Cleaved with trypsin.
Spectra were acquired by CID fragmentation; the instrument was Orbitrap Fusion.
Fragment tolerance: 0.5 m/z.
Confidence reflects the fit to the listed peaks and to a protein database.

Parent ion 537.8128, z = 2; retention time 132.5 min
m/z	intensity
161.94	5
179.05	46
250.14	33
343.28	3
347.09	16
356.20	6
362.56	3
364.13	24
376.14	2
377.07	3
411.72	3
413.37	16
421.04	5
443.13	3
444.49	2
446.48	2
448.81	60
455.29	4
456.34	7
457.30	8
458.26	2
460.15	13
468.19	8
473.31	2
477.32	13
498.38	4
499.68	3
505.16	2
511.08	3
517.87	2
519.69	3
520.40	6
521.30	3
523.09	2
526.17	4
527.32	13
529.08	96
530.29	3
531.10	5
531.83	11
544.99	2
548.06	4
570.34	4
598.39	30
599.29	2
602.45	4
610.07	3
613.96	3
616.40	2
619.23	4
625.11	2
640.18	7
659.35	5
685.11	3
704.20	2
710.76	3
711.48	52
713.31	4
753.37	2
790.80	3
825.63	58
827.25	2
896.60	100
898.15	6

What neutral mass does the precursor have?
M = (m/z − 1.00728) × 2 = 1073.611 Da.

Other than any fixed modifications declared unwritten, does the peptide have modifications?
Yes, the peptide carries a TMT 6/10/11-plex tag on the N-terminus and carbamidomethylation on C8.

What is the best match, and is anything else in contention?
* [TMT6plex]-LLAALNAC[Carbamidomethyl] (0.99)

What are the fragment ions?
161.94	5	?
179.05	46	y1
250.14	33	y2
343.28	3	b1
347.09	16	y3-NH3
356.20	6	?
362.56	3	?
364.13	24	y3
376.14	2	?
377.07	3	?
411.72	3	?
413.37	16	?
421.04	5	?
443.13	3	?
444.49	2	?
446.48	2	?
448.81	60	?
455.29	4	?
456.34	7	b2
457.30	8	?
458.26	2	?
460.15	13	y4-NH3
468.19	8	?
473.31	2	?
477.32	13	y4
498.38	4	?
499.68	3	?
505.16	2	?
511.08	3	?
517.87	2	?
519.69	3	?
520.40	6	?
521.30	3	?
523.09	2	?
526.17	4	?
527.32	13	b3
529.08	96	parent-H2O²⁺
530.29	3	?
531.10	5	?
531.83	11	?
544.99	2	?
548.06	4	?
570.34	4	?
598.39	30	b4
599.29	2	b4 M+1
602.45	4	?
610.07	3	?
613.96	3	?
616.40	2	?
619.23	4	y6
625.11	2	?
640.18	7	?
659.35	5	?
685.11	3	?
704.20	2	?
710.76	3	?
711.48	52	b5
713.31	4	?
753.37	2	?
790.80	3	?
825.63	58	b6
827.25	2	?
896.60	100	b7
898.15	6	?

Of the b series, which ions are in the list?
b1, b2, b3, b4, b5, b6 and b7.

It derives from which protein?
Adaptor protein complex 1/2 (AP-1/2) (PAPYR_2423, A0ABQ8UQC8), residues 208 to 215.

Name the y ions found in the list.
y1, y2, y3, y4 and y6.

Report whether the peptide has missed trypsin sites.
None present.